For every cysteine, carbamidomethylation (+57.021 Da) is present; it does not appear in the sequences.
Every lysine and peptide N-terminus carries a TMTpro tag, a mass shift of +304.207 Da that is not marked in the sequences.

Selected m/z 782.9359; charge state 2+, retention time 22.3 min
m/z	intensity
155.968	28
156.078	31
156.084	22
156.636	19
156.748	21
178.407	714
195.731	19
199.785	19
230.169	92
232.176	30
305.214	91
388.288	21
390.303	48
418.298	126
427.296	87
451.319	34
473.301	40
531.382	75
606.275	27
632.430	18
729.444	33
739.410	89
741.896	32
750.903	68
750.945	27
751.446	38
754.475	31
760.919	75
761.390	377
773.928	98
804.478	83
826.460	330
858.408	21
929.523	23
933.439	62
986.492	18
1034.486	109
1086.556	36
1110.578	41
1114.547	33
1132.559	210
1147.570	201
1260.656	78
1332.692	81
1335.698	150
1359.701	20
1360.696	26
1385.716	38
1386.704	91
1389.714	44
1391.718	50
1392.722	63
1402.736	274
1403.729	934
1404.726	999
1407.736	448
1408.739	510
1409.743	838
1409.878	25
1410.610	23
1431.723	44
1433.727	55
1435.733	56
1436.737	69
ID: LLTGDCQK, carrying a sodium ion in place of a proton (+21.982 Da) at an undetermined site - 40%; or anything else - 60%
Measured neutral mass: 1563.857 Da
Peak labels:
- y1, 451.319
- y3, 739.410
- y5, 933.439
- y6, 1034.486
- y7, 1147.570
- b1, 418.298
- b2, 531.382
- b3, 632.430
- b5, 826.460
- b6, 986.492
- b7, 1114.547
- y4-H2O, 858.408
- a1, 390.303
- a7, 1086.556
- precursor-H2O²⁺, 773.928
- intact tag, 305.214

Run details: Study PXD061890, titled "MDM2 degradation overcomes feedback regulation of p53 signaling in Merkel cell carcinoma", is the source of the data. Biological source: Homo sapiens. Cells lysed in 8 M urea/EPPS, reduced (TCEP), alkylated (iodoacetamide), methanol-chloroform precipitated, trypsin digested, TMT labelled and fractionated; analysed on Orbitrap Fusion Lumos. Proteins were cut into peptides with trypsin. Acquisition: HCD on Orbitrap Fusion Lumos.